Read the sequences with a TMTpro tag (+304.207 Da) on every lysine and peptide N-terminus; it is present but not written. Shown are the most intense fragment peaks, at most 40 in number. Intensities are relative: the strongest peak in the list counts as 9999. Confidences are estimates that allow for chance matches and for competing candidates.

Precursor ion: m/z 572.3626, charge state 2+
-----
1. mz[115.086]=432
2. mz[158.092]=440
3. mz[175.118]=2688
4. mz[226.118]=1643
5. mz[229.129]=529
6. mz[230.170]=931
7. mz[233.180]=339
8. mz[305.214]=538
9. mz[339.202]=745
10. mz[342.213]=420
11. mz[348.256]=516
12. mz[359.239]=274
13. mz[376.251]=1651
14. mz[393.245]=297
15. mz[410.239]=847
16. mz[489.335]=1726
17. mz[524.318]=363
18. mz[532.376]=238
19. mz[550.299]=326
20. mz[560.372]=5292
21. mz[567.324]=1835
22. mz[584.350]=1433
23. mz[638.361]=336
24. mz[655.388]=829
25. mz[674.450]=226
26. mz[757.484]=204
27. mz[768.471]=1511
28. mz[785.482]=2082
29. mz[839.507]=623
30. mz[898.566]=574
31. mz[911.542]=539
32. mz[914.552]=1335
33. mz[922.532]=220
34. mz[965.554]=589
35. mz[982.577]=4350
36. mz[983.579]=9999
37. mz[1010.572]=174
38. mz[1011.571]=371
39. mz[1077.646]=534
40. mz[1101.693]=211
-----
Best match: ALAPQLAR
Posterior probability: 99%
Other candidates: -
Chemical formula: C45[13C]7H91N13[15N]2O13
Matched intensity: 55%
Cleavages seen: 6 of 7
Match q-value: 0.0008
Source protein: Sepiapterin reductase (Spr, Q64105)
Position in protein: 23-30
Neutral mass: 1142.711 Da
Stretches of unproven order: P4-Q5
Peak annotations:
| m/z | ion |
|---|---|
| 560.372 | b3 |
| 175.118 | y1 |
| 785.482 | b5 |
| 567.324 | y5-NH3 |
| 489.335 | b2 |
| 376.251 | b1 |
| 226.118 | internal PQ |
| 768.471 | y7 |
| 584.350 | y5 |
| 410.239 | internal LAPQ |
| 655.388 | y6 |
| 339.202 | internal PQL |
| 898.566 | b6 |
| 305.214 | intact tag |
| 229.129 | y2-NH3 |
| 348.256 | a1 |
| 158.092 | y1-NH3 |
| 342.213 | y3-NH3 |
| 638.361 | y6-NH3 |
| 359.239 | y3 |
| 532.376 | a3 |
| 757.484 | a5 |

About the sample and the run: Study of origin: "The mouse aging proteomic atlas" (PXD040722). The biological material was derived from Mus musculus. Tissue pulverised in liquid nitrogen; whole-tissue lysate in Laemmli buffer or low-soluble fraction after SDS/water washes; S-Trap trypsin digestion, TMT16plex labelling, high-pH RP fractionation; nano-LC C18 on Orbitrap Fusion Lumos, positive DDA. The sample: strain: C57BL/6J; genotype: wild type; mixed in run: ages 6, 15, 24 and 30 months. Digestion protease: trypsin. Acquisition was done on Orbitrap Fusion Lumos.